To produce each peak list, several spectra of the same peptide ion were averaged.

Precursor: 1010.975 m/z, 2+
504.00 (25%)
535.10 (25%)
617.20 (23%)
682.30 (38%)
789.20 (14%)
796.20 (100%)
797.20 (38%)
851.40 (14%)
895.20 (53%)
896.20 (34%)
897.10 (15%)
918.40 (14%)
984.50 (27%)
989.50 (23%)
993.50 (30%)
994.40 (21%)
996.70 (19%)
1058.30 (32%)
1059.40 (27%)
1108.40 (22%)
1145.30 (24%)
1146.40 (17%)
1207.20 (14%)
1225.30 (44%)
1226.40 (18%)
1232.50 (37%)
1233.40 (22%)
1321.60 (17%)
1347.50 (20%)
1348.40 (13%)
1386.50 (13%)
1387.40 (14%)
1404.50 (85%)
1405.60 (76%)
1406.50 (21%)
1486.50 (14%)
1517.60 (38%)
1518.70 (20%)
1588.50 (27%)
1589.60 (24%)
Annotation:
  535.10 y5+
  682.30 y6+
  796.20 y7+
  895.20 y8+
  1058.30 y9+
  1145.30 y10+
  1232.50 y11+
  1347.50 y12+
  1404.50 y13+
  1517.60 y14+
  1588.50 y15+
  851.40 y16++
  504.00 b5+
  617.20 b6+
  789.20 b8+
  1225.30 b12+
  1486.50 b14+
  1386.50 y13-H2O+
  1387.40 y13-NH3+
  1108.40 b11-H2O+
  1321.60 b13-H2O+
  797.20 y7+ isotope
  896.20 y8+ isotope
  1059.40 y9+ isotope
  1146.40 y10+ isotope
  1226.40 b12+ isotope
  1233.40 y11+ isotope
  1348.40 y12+ isotope
  1405.60 y13+ isotope
  1518.70 y14+ isotope
  1589.60 y15+ isotope
Best hit: YGVIALGDSSYVNFC(cam)NGGK
Assignment confidence: 0.99
Modifications: carbamidomethylation on C15
Elemental formula: C89H133N23O29S
Theoretical neutral mass: 2019.9360 Da
Matched intensity: 84%
Bond coverage: 12 of 18
Protein: Flavodoxin YqcA (yqcA, P65367)
Protein positions: 87-105
Organism: Escherichia coli

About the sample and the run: Sample from Escherichia coli. MS2 fragmentation method: CID. Fragment tolerance: 0.5 m/z.